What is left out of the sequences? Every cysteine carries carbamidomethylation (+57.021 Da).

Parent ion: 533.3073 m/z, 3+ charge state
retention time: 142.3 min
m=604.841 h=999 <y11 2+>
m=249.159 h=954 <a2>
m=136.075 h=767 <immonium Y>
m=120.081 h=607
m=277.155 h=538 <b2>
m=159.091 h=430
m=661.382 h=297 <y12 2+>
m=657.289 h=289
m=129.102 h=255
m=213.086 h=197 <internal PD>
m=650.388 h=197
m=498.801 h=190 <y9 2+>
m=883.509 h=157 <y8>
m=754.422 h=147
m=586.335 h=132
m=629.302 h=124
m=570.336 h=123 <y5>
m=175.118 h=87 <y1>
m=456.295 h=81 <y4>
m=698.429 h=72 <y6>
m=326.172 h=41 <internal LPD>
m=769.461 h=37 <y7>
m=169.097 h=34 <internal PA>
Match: LYLPDINAKNPALR (confidence 99%)
Calculated monoisotopic mass: 1596.8988 Da
Precursor error: +0.8 ppm
Intensity explained: 68%
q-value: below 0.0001
Taxon: Pseudomonas putida
Observed mass: 1596.900 Da
Residues whose order the peaks leave open: L1-Y2, P4-D5, P11-L13

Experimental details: Taxonomy: Pseudomonas putida KT2440. Sample details: strain: PaW85 (KT2440 isogenic); material: whole cells; genotype: wild type; medium: M9 glucose + casamino acids; time: mid-log phase. Digested with trypsin. Recorded on LTQ Orbitrap XL.